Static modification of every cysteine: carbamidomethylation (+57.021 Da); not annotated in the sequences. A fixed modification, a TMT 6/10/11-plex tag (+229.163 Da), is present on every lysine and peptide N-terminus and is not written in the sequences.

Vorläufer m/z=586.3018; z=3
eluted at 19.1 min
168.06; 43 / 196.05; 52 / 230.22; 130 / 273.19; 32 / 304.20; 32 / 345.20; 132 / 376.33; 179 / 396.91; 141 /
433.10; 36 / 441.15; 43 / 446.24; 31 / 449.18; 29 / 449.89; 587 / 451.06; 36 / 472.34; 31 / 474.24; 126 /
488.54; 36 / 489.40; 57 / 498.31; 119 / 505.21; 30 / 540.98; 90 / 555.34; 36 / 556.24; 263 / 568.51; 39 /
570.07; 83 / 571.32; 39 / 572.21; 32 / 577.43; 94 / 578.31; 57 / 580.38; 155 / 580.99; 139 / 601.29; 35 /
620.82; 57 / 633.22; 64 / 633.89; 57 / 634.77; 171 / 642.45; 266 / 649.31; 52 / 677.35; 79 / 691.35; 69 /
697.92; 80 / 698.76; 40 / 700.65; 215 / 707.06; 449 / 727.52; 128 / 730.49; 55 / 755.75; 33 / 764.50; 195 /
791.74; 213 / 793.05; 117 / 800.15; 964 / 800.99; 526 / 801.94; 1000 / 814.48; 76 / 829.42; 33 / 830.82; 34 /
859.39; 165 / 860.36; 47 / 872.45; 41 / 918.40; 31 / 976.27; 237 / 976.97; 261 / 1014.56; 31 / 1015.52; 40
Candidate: DEQGAENLCIK + a sodium ion in place of a proton (+21.982 Da) (site open) (confidence 90%)
Species: Homo sapiens; Neutral mass: 1755.884 Da
Ions assigned:
y1: 376.33
y2: 489.40
y3: 649.31
y9++: 642.45
y10++: 707.06
b1: 345.20
b2: 474.24
b5: 730.49
b6++: 441.15
b7++: 498.31
b9++: 634.77
b10++: 691.35
y2-NH3: 472.34
y7-H2O++: 540.98
a2: 446.24
precursor-H2O+++: 580.38

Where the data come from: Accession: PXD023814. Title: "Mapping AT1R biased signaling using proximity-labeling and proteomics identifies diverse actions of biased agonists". Material from Homo sapiens was analysed. Sample conditions: material: cells (streptavidin-enriched proximity-labeled proteins); genotype: doxycycline-inducible AT1R-APEX overexpression; extract: biotin-streptavidin enrichment; method: TMT multiplexed labeling, Orbitrap. Digestion enzyme: trypsin. The fragments were produced by CID. MS2 resolution: low (0.5 m/z tolerance).